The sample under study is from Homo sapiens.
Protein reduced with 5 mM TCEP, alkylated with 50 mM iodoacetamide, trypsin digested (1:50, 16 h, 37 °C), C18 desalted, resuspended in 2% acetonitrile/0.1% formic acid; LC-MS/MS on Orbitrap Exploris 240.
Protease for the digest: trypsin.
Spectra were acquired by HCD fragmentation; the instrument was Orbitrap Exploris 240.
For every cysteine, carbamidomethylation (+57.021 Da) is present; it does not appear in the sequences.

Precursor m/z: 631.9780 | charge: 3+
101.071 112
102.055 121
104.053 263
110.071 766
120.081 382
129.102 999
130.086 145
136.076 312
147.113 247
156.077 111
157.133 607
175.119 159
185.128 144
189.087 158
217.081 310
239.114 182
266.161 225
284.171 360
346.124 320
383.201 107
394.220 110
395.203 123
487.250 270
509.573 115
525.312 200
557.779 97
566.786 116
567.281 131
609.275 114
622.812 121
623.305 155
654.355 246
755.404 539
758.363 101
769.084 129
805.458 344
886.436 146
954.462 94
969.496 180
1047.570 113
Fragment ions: y(1) (147.113), y(2) (284.171), y(4) (525.312), y(5) (654.355), y(6) (755.404), y(7) (886.436), b(2) (185.128), y(1)-H2O (129.102), y(1)-NH3 (130.086), y(2)-H2O (266.161), y(3)-H2O (394.220), y(3)-NH3 (395.203), a(2) (157.133), imm. Q (101.071), imm. E (102.055), imm. M (104.053), imm. H (110.071), imm. F (120.081)
Candidate: AIKEM[Oxidation]GFTNMTEIQHK [85%]
Mods: oxidation on M5
Elemental formula: C81H132N22O26S2
Intensity explained: 61%
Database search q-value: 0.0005
Species: Homo sapiens
Stretches of unproven order: A1-I2, K3-N9, I13-Q14